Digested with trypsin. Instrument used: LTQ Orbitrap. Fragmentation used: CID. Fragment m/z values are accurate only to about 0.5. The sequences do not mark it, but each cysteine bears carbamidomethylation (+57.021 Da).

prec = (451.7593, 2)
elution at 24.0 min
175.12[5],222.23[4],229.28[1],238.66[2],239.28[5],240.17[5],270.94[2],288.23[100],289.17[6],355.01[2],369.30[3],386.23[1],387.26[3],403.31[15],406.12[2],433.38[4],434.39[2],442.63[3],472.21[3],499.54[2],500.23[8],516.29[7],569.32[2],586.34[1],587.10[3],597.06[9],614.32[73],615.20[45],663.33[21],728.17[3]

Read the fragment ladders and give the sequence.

Neutral mass 901.504 Da (precursor m/z 451.7593, 2+).

The y ions, taken from the C-terminus, build up from water plus a proton (19.018):
y1 175.12: +156.10 = R
y2 288.23: +113.11 = L/I
y3 403.31: +115.08 = D
y4 516.29: +112.98 = L/I
y5 663.33: +147.04 = F
Step from the last y ion to MH+: 239.18 = an unread stretch

b series, read from the N-terminus, starting from a proton (1.007):
b 240.17: +239.16 = an unread stretch
b 387.26: +147.09 = F
b 500.23: +112.97 = L/I
Step from the last b ion to MH+ less water: 384.27 = an unread stretch

These singly charged ions give only part of the sequence: (239.16 Da)FLDLR. L = Leu or Ile.

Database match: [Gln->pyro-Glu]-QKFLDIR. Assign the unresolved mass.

[Gln->pyro-Glu]-QK weighs 239.127, for the gap of 239.16.
Whole peptide: calculated 901.502 Da, measured 901.504.

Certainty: 99%
Explained peaks: y1 175.12, y2 288.23, y3 403.31, y4 516.29, y5 663.33, b2 240.17, b3 387.26, b4 500.23, b2-H2O 222.23, b3-H2O 369.30, a4 472.21